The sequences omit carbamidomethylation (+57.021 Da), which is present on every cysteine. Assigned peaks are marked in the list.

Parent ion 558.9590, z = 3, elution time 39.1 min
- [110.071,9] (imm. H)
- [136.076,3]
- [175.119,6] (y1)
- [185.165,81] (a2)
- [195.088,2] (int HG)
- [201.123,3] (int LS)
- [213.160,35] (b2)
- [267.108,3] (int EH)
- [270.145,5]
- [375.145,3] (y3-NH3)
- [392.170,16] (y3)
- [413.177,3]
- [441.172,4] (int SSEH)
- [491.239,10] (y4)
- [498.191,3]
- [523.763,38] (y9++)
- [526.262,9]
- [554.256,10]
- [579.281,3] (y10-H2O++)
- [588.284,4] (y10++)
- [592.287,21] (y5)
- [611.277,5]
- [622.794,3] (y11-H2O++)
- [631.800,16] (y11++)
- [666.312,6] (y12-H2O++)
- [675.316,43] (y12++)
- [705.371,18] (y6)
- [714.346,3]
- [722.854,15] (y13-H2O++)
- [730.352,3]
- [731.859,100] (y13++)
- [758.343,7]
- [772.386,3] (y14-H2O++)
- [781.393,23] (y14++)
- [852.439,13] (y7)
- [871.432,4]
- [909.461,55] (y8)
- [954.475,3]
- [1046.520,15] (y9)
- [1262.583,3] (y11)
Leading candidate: IVLSSEHGFLTVGCR
Estimated confidence: 99%
PTMs: only the fixed ones; Theoretical neutral mass: 1673.8559 Da; Error: -0.5 ppm; Explained intensity: 91%; Cleavages seen: 13 of 14; Measured neutral mass: 1673.855 Da; Stretches of unproven order: G13-C14

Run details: Sample conditions: run type: standard. Fragmentation: HCD. The peptides are synthetic standards.